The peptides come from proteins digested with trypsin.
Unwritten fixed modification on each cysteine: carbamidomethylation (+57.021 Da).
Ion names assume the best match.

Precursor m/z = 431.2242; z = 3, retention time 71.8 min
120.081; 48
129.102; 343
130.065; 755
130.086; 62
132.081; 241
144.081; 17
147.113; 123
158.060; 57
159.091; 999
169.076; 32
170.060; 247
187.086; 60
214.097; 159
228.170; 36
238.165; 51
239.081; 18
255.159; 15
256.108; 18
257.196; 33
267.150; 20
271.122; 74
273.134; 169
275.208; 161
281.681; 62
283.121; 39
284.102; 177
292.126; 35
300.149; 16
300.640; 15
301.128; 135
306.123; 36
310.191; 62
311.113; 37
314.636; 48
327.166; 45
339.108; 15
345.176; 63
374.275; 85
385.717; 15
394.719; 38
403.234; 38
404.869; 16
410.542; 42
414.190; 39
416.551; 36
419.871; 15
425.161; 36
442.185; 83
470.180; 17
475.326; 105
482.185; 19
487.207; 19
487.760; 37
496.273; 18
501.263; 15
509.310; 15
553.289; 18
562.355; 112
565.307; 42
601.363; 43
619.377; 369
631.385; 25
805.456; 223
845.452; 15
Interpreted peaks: 147.11 (y1), 275.21 (y2), 374.28 (y3), 475.33 (y4), 238.17 (y4^2+), 562.36 (y5), 281.68 (y5^2+), 619.38 (y6), 310.19 (y6^2+), 805.46 (y7), 403.23 (y7^2+), 496.27 (y8^2+), 553.29 (y9^2+), 301.13 (b2), 487.21 (b3), 129.10 (y1-18), 130.09 (y1-17), 257.20 (y2-18), 601.36 (y6-18), 394.72 (y7-17^2+), 487.76 (y8-17^2+), 283.12 (b2-18), 284.10 (b2-17), 470.18 (b3-17), 273.13 (a2), 228.17 (int(VK)), 345.18 (int(GSTV)), 159.09 (W immonium)
Sequence: WNWWGSTVKK
Conf.: 0.99
Formula: C63H86N16O14
Theoretical neutral mass: 1290.6509 Da
Precursor error: -0.1 ppm
Explained intensity: 60%
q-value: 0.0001
From protein: Chymotrypsin-like elastase family member 3A (CELA3A, P09093)
Position in protein: 191-200
Precursor neutral mass: 1290.651 Da